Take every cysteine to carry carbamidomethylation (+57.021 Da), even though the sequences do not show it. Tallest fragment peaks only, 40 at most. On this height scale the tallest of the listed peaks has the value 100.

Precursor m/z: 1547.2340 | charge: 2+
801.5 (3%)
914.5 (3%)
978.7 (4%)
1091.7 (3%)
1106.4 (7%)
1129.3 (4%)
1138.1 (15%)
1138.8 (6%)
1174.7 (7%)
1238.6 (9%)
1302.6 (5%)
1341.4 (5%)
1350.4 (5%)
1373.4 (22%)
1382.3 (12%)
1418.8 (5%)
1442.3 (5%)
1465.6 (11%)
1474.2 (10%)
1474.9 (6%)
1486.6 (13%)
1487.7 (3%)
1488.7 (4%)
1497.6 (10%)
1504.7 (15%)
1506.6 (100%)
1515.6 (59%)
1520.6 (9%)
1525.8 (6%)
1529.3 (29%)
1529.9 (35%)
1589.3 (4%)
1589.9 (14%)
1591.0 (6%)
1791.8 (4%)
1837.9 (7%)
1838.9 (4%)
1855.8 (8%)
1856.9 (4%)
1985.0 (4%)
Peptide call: EELFQGDAFHQSDTHIFIIM[+15.9949]GASGDLAK, probable
Formula: C137H205N35O45S
Theoretical neutral mass: 3092.4550 Da
Error: -0.5 ppm
Protein match: Glucose-6-phosphate 1-dehydrogenase (G6PD, P11413)
Location: 18-45
Marked peaks: 801.5 b7-H2O; 978.7 y10; 1091.7 y11; 1129.3 y21-H2O^2+; 1138.1 y21^2+; 1174.7 b10; 1238.6 y12; 1302.6 b11; 1373.4 b25-H2O^2+; 1382.3 b25^2+; 1486.6 b13-H2O; 1504.7 b13; 1589.9 y15; 1591.0 y15 iso1; 1791.8 y17; 1837.9 b16-H2O; 1855.8 b16; 1856.9 b16 iso1; 1985.0 b17-H2O

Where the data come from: The sample was sourced from Homo sapiens. Conditions of this sample: strain: HEK293T; material: Flag-immunopurified G6PD from cells; genotype: wild-type G6PD; extract: in-gel trypsin digest of G6PD band. The digestion used trypsin. The fragmentation method was CID, and the measurements were made on LTQ Orbitrap. Low-resolution MS/MS; allow 0.5 m/z on fragment masses.